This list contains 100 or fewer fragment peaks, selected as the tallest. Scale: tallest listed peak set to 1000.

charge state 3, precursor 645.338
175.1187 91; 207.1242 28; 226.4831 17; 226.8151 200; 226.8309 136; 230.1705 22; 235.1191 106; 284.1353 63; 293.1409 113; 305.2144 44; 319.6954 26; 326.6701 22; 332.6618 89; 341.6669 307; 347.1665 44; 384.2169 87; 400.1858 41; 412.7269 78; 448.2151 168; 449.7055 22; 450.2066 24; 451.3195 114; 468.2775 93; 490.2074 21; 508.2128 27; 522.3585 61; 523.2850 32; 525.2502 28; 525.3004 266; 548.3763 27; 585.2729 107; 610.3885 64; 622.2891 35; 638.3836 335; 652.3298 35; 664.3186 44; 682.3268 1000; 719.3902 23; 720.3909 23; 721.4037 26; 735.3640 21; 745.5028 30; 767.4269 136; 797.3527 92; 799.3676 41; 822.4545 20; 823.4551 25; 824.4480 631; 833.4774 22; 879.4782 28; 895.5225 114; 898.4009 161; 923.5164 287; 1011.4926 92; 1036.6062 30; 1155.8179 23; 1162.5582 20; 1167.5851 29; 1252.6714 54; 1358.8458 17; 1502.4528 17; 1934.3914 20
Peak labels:
ion	m/z
y1	175.1187
internal-PH-CO	207.1242
internal-PH	235.1191
y5-H2O++	284.1353
y5++	293.1409
cleaved tag	305.2144
y6-H2O++	332.6618
y6++	341.6669
y3	347.1665
y4	448.2151
y8++	449.7055
y8++ 13C	450.2066
b1	468.2775
internal-PHTGD	508.2128
b2	525.3004
y5	585.2729
a3	610.3885
b3	638.3836
y6-H2O	664.3186
y6	682.3268
b4	767.4269
y7	797.3527
b5	824.4480
a6	895.5225
y8	898.4009
b6	923.5164
y9	1011.4926
b7	1036.6062
y11	1167.5851
b9	1252.6714
Leading candidate: [TMTpro]-YGLEGVITDPHTGDR, probability 0.99
Modified residues: a TMTpro tag on the N-terminus | Explained intensity: 78% | Bonds covered: 13 of 14 | Observed mass: 1932.992 Da | Stretches of unproven order: G13-D14

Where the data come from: The protease used was trypsin. Spectrometer: Orbitrap Fusion Lumos.